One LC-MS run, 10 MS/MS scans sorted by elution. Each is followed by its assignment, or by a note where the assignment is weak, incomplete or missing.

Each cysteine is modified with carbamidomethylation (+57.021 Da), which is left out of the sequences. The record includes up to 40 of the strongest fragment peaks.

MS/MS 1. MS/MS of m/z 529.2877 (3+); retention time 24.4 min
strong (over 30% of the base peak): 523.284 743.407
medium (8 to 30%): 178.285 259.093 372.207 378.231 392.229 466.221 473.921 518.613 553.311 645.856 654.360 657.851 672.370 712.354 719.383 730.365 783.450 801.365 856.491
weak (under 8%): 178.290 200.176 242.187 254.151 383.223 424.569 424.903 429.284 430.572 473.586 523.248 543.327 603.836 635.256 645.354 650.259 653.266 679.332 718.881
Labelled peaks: b2-H2O at 254.151 | internal EE at 259.093 | y7 2+ at 372.207 | y4 at 429.284 | parent-H2O 3+ at 523.284 | y5 at 543.327 | y6-H2O at 654.360 | y12 2+ at 657.851 | y6 at 672.370 | b6-H2O at 712.354 | b6 at 730.365 | y7 at 743.407 | y8 at 856.491
Proposed sequence: E(+14.02)KTEEVIAENPGKK, very low, 30%; else EK(+14.02)TEEVIAENPGKK, very low, 5%

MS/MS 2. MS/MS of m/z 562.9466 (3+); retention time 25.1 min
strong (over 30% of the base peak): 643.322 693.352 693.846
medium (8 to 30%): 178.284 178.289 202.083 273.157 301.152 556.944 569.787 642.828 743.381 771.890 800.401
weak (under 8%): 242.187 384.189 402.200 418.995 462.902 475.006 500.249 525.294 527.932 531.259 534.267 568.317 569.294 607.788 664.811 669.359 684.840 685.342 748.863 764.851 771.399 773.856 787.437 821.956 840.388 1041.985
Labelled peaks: b3 at 202.083 | a4 at 273.157 | b4 at 301.152 | b5-H2O at 384.189 | b5 at 402.200 | y4 at 500.249 | b6-H2O at 531.259 | y9 2+ at 534.267 | parent-H2O 3+ at 556.944 | y10 2+ at 569.787 | y11 2+ at 643.322 | y12-H2O 2+ at 684.840 | y12 2+ at 693.846 | y13 2+ at 743.381 | y14 2+ at 771.890 | y15 2+ at 800.401 | y7 at 840.388
Proposed sequence: SGGVTFAARPQDHSQ(+0.98)K, fairly high, 90%
Formula: C71H111N23O25

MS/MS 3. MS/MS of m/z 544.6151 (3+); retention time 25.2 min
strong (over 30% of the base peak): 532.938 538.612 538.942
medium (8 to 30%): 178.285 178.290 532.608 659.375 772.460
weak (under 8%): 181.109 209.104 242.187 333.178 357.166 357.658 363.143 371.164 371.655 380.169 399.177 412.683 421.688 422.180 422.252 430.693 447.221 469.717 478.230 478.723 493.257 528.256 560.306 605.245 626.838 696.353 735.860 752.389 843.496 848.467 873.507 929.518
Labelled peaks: y3 at 333.178 | b4-NH3 at 363.143 | b8-H2O 2+ at 371.164 | b8-NH3 2+ at 371.655 | b4 at 380.169 | b9-H2O 2+ at 421.688 | b9-NH3 2+ at 422.180 | b9 2+ at 430.693 | y4 at 447.221 | b10-H2O 2+ at 478.230 | b10-NH3 2+ at 478.723 | b11-NH3 2+ at 528.256 | parent-H2O 3+ at 538.612 | parent-NH3 3+ at 538.942 | y5 at 560.306 | b7-NH3 at 605.245 | y12 2+ at 626.838 | y6 at 659.375 | y15 2+ at 752.389 | y7 at 772.460 | y8 at 873.507
Proposed sequence: QGGHNAGHTLVINGEK, high, 99%
Formula: C68H110N24O23 | Termini: one end was not made by the enzyme

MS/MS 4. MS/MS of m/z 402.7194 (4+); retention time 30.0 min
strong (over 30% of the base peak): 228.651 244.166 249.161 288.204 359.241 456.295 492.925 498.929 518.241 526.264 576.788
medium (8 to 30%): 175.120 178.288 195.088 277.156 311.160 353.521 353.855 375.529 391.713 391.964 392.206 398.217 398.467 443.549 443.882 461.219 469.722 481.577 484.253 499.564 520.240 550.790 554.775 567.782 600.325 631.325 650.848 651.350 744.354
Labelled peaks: y1 at 175.120 | internal GH at 195.088 | y4 2+ at 228.651 | y2 at 288.204 | y3 at 359.241 | y7-H2O 2+ at 392.206 | parent-H2O 4+ at 398.217 | parent-H2O 4+ M+1 at 398.467 | y4 at 456.295 | y13 3+ at 498.929 | b9 2+ at 526.264 | y9 2+ at 550.790 | b10-H2O 2+ at 567.782 | b10 2+ at 576.788 | y10 2+ at 600.325 | y11 2+ at 650.848 | b6 at 651.350
Proposed sequence: IGHTVE(+14.02)REDTPAIR, low, 55%; else IGHTVERE(+14.02)DTPAIR, very low, 15%; else IGHTVER(+14.02)EDTPAIR, very low, 10%; else IGHTVERED(+14.02)TPAIR, very low, 5%

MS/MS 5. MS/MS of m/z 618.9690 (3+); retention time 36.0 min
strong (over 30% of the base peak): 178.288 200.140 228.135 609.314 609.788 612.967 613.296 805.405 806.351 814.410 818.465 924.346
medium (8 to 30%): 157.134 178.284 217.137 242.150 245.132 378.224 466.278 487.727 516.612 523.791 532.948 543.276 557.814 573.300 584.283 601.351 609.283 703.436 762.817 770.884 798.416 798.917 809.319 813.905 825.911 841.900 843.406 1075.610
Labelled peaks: y8 2+ at 466.278 | y9 2+ at 523.791 | parent-H2O 3+ at 612.967 | parent-NH3 3+ at 613.296 | y6 at 703.436 | y14 2+ at 770.884 | b8 at 809.319 | y7 at 818.465 | b9 at 924.346
Proposed sequence: NAEHNDGADIDDLKVTK, fairly high, 90%
Formula: C76H123N23O31 | Termini: one end was not made by the enzyme

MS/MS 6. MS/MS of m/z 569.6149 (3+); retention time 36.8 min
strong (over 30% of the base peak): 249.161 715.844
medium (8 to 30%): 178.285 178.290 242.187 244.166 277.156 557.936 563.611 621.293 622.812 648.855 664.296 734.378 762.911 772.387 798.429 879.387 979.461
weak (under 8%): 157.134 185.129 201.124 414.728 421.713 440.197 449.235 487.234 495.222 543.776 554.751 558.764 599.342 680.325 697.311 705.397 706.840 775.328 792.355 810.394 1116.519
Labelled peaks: b2 at 242.187 | b7 2+ at 414.728 | y8 2+ at 440.197 | b8-H2O 2+ at 449.235 | y9-H2O 2+ at 495.222 | y10 2+ at 554.751 | parent-H2O 3+ at 563.611 | b5 at 599.342 | y6 at 664.296 | y7-NH3 at 775.328 | y7 at 792.355 | y8 at 879.387
Proposed sequence: LKDLETQSQDGT(-18.01)FDK, very low, 20%; else LKDLETQSQD(-18.01)GTFDK, very low, 10%; else LKDLETQSQDGTFD(-18.01)K, very low, 10%

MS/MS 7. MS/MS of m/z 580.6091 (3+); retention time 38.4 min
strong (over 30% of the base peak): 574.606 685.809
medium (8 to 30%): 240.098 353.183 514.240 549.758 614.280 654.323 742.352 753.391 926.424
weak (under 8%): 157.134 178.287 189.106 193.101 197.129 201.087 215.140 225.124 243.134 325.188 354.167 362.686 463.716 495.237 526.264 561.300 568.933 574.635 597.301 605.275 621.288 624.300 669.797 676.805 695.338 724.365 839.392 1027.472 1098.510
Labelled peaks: internal EA at 201.087 | b2-NH3 at 240.098 | b3-NH3 at 353.183 | y5 2+ at 362.686 | y7 2+ at 463.716 | y12 3+ at 495.237 | y8 2+ at 514.240 | y9 2+ at 549.758 | y4 at 561.300 | parent-H2O 3+ at 574.606 | y10-H2O 2+ at 605.275 | y10 2+ at 614.280 | b5-H2O at 624.300 | y11-H2O 2+ at 676.805 | y11 2+ at 685.809 | b6-H2O at 695.338 | y5 at 724.365 | y12 2+ at 742.352 | y6 at 839.392 | y7 at 926.424 | y8 at 1027.472 | y9 at 1098.510
Proposed sequence: QQIE(+14.02)EATSDYDRE(+14.02)K, very low, 30%; else QQIEE(+14.02)ATSDYDRE(+14.02)K, very low, 15%; else QQIE(+14.02)EATSDYDR(+14.02)EK, very low, 15%; else QQIE(+14.02)EATSDYD(+14.02)REK, very low, 10%

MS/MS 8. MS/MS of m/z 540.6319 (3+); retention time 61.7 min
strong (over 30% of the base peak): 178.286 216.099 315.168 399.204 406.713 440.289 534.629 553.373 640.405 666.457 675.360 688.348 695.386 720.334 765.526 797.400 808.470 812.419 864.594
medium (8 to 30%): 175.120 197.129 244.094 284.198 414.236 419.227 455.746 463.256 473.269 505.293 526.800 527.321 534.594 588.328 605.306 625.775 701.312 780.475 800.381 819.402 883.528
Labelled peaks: y1 at 175.120 | y6 2+ at 406.713 | y7 2+ at 463.256 | b9 2+ at 473.269 | parent-H2O 3+ at 534.629 | y4 at 588.328 | y5 at 675.360 | b7 at 695.386 | a8 at 780.475 | b8 at 808.470 | y6 at 812.419
Proposed sequence: LRPGDGVIHSWLNR, fairly high, 90%
Formula: C72H114N24O19 | Termini: one end was not made by the enzyme

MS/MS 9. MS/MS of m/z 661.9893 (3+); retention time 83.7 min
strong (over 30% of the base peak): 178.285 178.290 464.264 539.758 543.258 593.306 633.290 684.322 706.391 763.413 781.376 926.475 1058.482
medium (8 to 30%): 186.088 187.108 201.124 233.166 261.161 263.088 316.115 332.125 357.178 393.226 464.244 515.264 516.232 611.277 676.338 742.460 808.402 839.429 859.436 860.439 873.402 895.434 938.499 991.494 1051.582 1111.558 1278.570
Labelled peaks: internal GQ at 186.088 | a2 at 233.166 | b2 at 261.161 | y3 at 393.226 | y4 at 464.264 | y5 at 593.306 | b5 at 633.290 | y12 2+ at 676.338 | y6 at 706.391 | y7 at 763.413 | b7 at 873.402 | y8 at 926.475 | b9 at 1058.482 | y10 at 1111.558 | b11 at 1278.570
Proposed sequence: FIEQDPE(+14.02)GQYGLEAAFR, fairly high, 85%
Formula: C90H130N22O29

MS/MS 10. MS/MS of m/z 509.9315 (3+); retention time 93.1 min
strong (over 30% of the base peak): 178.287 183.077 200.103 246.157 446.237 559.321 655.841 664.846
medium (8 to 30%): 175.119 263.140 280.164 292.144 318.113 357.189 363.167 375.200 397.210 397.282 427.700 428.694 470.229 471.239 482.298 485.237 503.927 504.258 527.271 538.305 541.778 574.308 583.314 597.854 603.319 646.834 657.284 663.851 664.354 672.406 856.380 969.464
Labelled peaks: y1 at 175.119 | b2-NH3 at 183.077 | b2 at 200.103 | y2 at 246.157 | y5 2+ at 280.164 | y3-H2O at 357.189 | b3 at 363.167 | y3 at 375.200 | y4 at 446.237 | y8 2+ at 470.229 | parent-H2O 3+ at 503.927 | parent-NH3 3+ at 504.258 | y5 at 559.321 | y10-H2O 2+ at 574.308 | y10 2+ at 583.314 | y11-H2O 2+ at 655.841 | y11 2+ at 664.846 | y6 at 672.406 | b7 at 856.380 | b8 at 969.464
Proposed sequence: AQYLIDQLLAEAR plus an aluminium ion in place of three protons (+23.958 Da), site not determined, fairly high, 90%

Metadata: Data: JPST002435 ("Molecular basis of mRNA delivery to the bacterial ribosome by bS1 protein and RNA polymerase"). The origin of the sample is Escherichia coli. Recorded for this sample: fraction: peptide SEC fraction 11. Digestion: trypsin. The spectra come from Orbitrap Fusion Lumos, and fragmentation was by HCD.